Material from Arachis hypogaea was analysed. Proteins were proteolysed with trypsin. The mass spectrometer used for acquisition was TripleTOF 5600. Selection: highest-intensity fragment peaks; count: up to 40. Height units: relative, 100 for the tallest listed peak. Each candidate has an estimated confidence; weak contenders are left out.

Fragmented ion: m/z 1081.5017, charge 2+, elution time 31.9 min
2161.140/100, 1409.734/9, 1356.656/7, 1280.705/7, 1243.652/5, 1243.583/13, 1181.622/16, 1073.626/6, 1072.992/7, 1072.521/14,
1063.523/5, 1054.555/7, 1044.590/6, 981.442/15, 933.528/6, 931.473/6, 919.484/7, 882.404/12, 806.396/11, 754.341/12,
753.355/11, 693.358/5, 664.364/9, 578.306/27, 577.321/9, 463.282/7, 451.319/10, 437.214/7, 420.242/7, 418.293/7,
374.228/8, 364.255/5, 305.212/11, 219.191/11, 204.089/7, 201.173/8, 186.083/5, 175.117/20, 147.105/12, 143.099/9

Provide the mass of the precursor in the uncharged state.
The calculation (m/z − 1.00728) × 2 returns 2160.989 Da.

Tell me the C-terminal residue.
Arginine, symbol R.

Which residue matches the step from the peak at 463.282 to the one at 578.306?
Difference 115.024, in line with aspartate (D) (residue mass 115.027).

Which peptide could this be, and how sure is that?
(+304.21)-SADNNLYVVEGMQFDR (confidence 0.99)

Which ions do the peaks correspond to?
y1 175.117
tag ion 305.212
a1 364.255
y3 437.214
b2 463.282
b3 578.306
b5 806.396
b6 919.484
y8 981.442
precursor-H2O^2 1072.521
b8 1181.622
y10 1243.583
y11 1356.656
b10 1409.734